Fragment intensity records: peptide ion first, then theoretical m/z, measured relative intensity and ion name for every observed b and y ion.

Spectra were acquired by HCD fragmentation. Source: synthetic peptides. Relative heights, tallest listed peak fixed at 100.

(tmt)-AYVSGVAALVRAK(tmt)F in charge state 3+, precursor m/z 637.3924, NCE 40
[166.086, 11%] = y1
[301.207, 83%] = b1
[425.279, 5%] = y5^2
[464.271, 73%] = b2
[517.340, 5%] = y7^2
[523.344, 35%] = y2
[552.858, 10%] = y8^2
[563.339, 43%] = b3
[594.381, 67%] = y3
[630.903, 14%] = y10^2
[650.371, 22%] = b4
[658.898, 19%] = b11^2
[674.419, 33%] = y11^2
[707.393, 100%] = b5
[723.953, 44%] = y12^2
[750.482, 6%] = y4
[805.485, 65%] = y13^2
[806.461, 68%] = b6
[849.551, 8%] = y5
[948.535, 48%] = b8
[962.635, 6%] = y6
[1033.672, 13%] = y7
[1061.619, 14%] = b9
[1104.709, 25%] = y8
[1160.688, 5%] = b10
[1260.799, 11%] = y10
[1347.831, 33%] = y11
[1387.826, 6%] = b12
[1446.899, 11%] = y12

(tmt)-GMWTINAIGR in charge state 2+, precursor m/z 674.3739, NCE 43
[175.119, 78%] = y1
[232.140, 26%] = y2
[287.192, 63%] = b1
[345.224, 16%] = y3
[416.262, 19%] = y4
[418.232, 66%] = b2
[530.305, 17%] = y5
[604.311, 49%] = b3
[643.389, 16%] = y6
[705.359, 100%] = b4
[744.436, 20%] = y7
[818.443, 35%] = b5
[930.516, 16%] = y8
[932.486, 45%] = b6
[1003.523, 19%] = b7
[1061.556, 7%] = y9
[1116.607, 2%] = b8

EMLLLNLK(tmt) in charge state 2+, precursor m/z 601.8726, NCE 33
[261.090, 47%] = b2
[374.174, 48%] = b3
[376.276, 69%] = y1
[487.258, 13%] = b4
[489.360, 33%] = y2
[603.403, 100%] = y3
[716.487, 76%] = y4
[829.571, 23%] = y5

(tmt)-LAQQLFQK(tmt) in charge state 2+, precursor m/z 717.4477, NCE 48
[343.254, 100%] = b1
[376.276, 48%] = y1
[414.291, 75%] = b2
[504.334, 28%] = y2
[542.350, 61%] = b3
[651.403, 23%] = y3
[670.409, 53%] = b4
[764.487, 9%] = y4
[783.493, 17%] = b5
[892.545, 3%] = y5
[930.561, 5%] = b6
[1058.620, 2%] = b7
[1091.641, 2%] = y7

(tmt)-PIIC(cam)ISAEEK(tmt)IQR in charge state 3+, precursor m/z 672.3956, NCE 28
[175.119, 100%] = y1
[303.178, 9%] = y2
[387.263, 74%] = y4^2
[416.262, 13%] = y3
[440.307, 30%] = b2
[451.785, 100%] = y5^2
[516.306, 13%] = y6^2
[551.825, 21%] = y7^2
[553.391, 51%] = b3
[595.341, 34%] = y8^2
[651.883, 11%] = y9^2
[713.422, 43%] = b4
[731.898, 45%] = y10^2
[773.519, 11%] = y4
[788.440, 60%] = y11^2
[800.463, 49%] = b10^2
[826.506, 15%] = b5
[844.982, 19%] = y12^2
[857.005, 34%] = b11^2
[913.538, 13%] = b6
[921.034, 66%] = b12^2
[1113.618, 13%] = b8
[1189.674, 13%] = y8

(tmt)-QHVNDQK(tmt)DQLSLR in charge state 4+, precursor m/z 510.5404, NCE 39
[175.119, 33%] = y1
[248.147, 33%] = b2^2
[288.203, 3%] = y2
[297.682, 9%] = b3^2
[354.703, 12%] = b4^2
[358.229, 56%] = b1
[375.235, 11%] = y3
[412.217, 16%] = b5^2
[436.919, 3%] = b7^3
[475.261, 7%] = b8^3
[476.246, 2%] = b6^2
[488.319, 12%] = y4
[495.288, 100%] = b2
[517.948, 4%] = b9^3
[544.835, 13%] = y7^2
[561.311, 4%] = y12^3
[594.356, 5%] = b3
[608.864, 29%] = y8^2
[616.378, 24%] = y5
[666.378, 23%] = y9^2
[708.399, 3%] = b4
[723.399, 54%] = y10^2
[731.405, 9%] = y6
[772.933, 7%] = y11^2
[823.426, 4%] = b5

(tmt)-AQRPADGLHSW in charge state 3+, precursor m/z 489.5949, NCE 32
[205.097, 16%] = y1
[292.129, 21%] = y2
[293.187, 6%] = b3^2
[301.207, 2%] = b1
[429.266, 2%] = b2
[434.746, 18%] = b6^2
[463.256, 21%] = b7^2
[519.798, 100%] = b8^2
[585.367, 1%] = b3
[588.328, 43%] = b9^2
[599.294, 1%] = y5
[631.844, 12%] = b10^2
[868.484, 3%] = b6
[882.410, 2%] = y8
[925.505, 3%] = b7
[1038.589, 13%] = b8

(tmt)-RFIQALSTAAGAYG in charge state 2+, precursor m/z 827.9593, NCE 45
[239.103, 100%] = y2
[386.271, 57%] = b1
[523.321, 97%] = b7^2
[533.340, 22%] = b2
[573.845, 63%] = b8^2
[609.364, 24%] = b9^2
[646.424, 42%] = b3
[774.482, 54%] = b4
[845.519, 67%] = b5
[958.604, 27%] = b6
[1045.636, 18%] = b7
[1146.683, 12%] = b8

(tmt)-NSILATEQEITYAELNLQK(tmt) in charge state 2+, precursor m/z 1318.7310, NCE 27
[344.213, 14%] = b1
[376.276, 100%] = y1
[431.245, 14%] = b2
[504.334, 40%] = y2
[544.329, 45%] = b3
[617.418, 14%] = y3
[657.413, 55%] = b4
[728.450, 45%] = b5
[731.461, 31%] = y4
[829.498, 21%] = b6
[844.545, 29%] = y5
[958.541, 33%] = b7
[973.588, 26%] = y6
[1044.625, 40%] = y7
[1086.599, 17%] = b8
[1207.688, 21%] = y8
[1215.642, 29%] = b9
[1328.726, 29%] = b10
[1421.820, 12%] = y10
[1429.774, 7%] = b11
[1550.863, 7%] = y11

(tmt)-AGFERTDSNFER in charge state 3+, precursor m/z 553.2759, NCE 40
[120.081, 75%] = F immonium
[175.119, 100%] = y1
[226.119, 7%] = y3^2
[301.207, 14%] = b1
[304.162, 8%] = y2
[358.229, 35%] = b2
[395.724, 13%] = b5^2
[446.248, 5%] = b6^2
[451.230, 12%] = y3
[503.761, 51%] = b7^2
[505.297, 51%] = b3
[512.744, 12%] = y8^2
[565.273, 11%] = y4
[604.299, 54%] = b9^2
[634.340, 31%] = b4
[652.305, 75%] = y5
[677.833, 8%] = b10^2
[679.310, 10%] = y11^2
[742.354, 22%] = b11^2
[767.332, 30%] = y6
[868.380, 33%] = y7
[1207.590, 3%] = b9
[1300.592, 3%] = y10

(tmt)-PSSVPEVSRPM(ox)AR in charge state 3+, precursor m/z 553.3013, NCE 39
[175.119, 44%] = y1
[245.626, 3%] = y4^2
[246.156, 13%] = y2
[367.192, 1%] = y6^2
[393.191, 1%] = y3
[414.255, 11%] = b2
[416.727, 24%] = y7^2
[490.244, 15%] = y4
[501.287, 84%] = b3
[529.774, 7%] = y9^2
[584.830, 16%] = b9^2
[600.355, 100%] = b4
[622.824, 2%] = y11^2
[666.340, 4%] = y12^2
[697.408, 7%] = b5
[706.874, 2%] = b11^2
[733.377, 3%] = y6
[742.392, 5%] = b12^2
[826.451, 38%] = b6
[925.519, 4%] = b7
[1012.551, 3%] = b8
[1058.541, 2%] = y9

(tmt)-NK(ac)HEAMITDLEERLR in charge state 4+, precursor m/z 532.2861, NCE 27
[175.119, 6%] = y1
[222.656, 4%] = y3^2
[287.177, 32%] = y4^2
[326.192, 62%] = b3^2
[390.714, 94%] = b4^2
[408.240, 95%] = y6^2
[426.232, 54%] = b5^2
[465.754, 3%] = y7^2
[491.753, 25%] = b6^2
[514.319, 8%] = b2
[516.278, 19%] = y8^2
[538.275, 8%] = y13^3
[548.295, 8%] = b7^2
[572.820, 33%] = y9^2
[638.340, 46%] = y10^2
[656.332, 43%] = b9^2
[673.858, 100%] = y11^2
[738.380, 59%] = y12^2
[777.395, 11%] = b11^2

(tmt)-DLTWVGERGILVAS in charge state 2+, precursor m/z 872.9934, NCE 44
[106.050, 4%] = y1
[177.087, 4%] = y2
[345.197, 100%] = b1
[458.281, 24%] = b2
[559.329, 35%] = b3
[593.825, 5%] = b8^2
[678.877, 4%] = b10^2
[715.446, 7%] = y7
[735.419, 6%] = b11^2
[745.408, 32%] = b4
[844.477, 17%] = b5
[901.498, 13%] = b6
[1000.579, 5%] = y10
[1030.541, 9%] = b7
[1186.642, 5%] = b8
[1287.706, 5%] = y12

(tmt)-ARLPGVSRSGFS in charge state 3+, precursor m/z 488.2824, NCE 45
[106.050, 18%] = y1
[229.158, 100%] = b2^2
[253.118, 10%] = y2
[285.700, 4%] = b3^2
[301.207, 40%] = b1
[310.140, 1%] = y3
[334.226, 1%] = b4^2
[362.737, 13%] = b5^2
[447.227, 3%] = y9^2
[455.787, 18%] = b7^2
[457.308, 6%] = b2
[553.273, 15%] = y5
[640.305, 31%] = y6
[724.467, 4%] = b5
[739.373, 12%] = y7
[796.395, 46%] = y8
[823.535, 3%] = b6
[893.448, 49%] = y9
[910.567, 3%] = b7
[1006.532, 6%] = y10